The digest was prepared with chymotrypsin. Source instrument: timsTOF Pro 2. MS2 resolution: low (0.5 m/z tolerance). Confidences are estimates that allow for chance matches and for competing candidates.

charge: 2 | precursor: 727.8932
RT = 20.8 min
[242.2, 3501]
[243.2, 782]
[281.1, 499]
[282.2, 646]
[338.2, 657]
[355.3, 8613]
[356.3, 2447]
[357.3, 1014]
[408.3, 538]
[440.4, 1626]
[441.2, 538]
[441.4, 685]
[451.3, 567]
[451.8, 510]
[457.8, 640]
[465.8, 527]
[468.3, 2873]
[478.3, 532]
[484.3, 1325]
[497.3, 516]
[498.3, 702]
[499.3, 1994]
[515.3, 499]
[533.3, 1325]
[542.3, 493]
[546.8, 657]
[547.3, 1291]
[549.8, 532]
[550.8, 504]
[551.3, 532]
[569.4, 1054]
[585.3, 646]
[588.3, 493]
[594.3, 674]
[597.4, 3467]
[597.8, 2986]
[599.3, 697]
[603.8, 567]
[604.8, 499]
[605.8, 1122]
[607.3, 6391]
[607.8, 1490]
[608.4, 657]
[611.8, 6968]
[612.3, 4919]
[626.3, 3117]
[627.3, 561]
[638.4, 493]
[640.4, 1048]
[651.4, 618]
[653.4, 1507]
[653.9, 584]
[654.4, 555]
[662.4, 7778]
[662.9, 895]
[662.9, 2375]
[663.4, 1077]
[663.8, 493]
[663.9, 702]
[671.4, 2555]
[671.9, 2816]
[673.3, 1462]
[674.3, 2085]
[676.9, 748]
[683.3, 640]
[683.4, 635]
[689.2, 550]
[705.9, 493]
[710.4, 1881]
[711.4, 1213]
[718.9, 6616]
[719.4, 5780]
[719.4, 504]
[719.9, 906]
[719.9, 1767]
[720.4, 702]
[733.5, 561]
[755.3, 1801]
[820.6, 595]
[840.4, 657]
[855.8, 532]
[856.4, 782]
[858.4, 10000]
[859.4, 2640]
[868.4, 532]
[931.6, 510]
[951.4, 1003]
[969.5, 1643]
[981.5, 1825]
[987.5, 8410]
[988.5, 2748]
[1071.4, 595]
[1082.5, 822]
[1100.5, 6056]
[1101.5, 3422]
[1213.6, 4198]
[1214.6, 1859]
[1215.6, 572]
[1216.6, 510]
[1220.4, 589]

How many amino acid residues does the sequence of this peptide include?
The peptide is 13 residues long.

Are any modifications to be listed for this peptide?
Negative.

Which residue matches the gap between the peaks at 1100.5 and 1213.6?
The gap equals 113.1 and corresponds to leucine or isoleucine (L/I), which has a residue mass of 113.1.

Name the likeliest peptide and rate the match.
LQLIEGKSSHETL 0.99

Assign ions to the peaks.
499.3 [y4+]; 673.3 [y6+]; 858.4 [y8+]; 987.5 [y9+]; 1100.5 [y10+]; 1213.6 [y11+]; 607.3 [y11++]; 671.4 [y12++]; 242.2 [b2+]; 355.3 [b3+]; 468.3 [b4+]; 597.4 [b5+]; 547.3 [b10++]; 611.8 [b11++]; 840.4 [y8-H2O+]; 969.5 [y9-H2O+]; 1082.5 [y10-H2O+]; 338.2 [b3-NH3+]; 451.3 [b4-NH3+]; 440.4 [a4+]; 569.4 [a5+]; 662.4 [b12++ or y12-H2O++]; 718.9 [p-H2O++]; 356.3 [b3+ iso1]; 859.4 [y8+ iso1]; 988.5 [y9+ iso1]; 1101.5 [y10+ iso1]; 1214.6 [y11+ iso1]

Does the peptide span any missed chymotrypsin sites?
The enzyme failed to cut after L1 and L3, giving a count of 2.

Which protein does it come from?
Isoform 4 of Band 4.1-like protein 2 (EPB41L2, O43491-4), residues 605 to 617.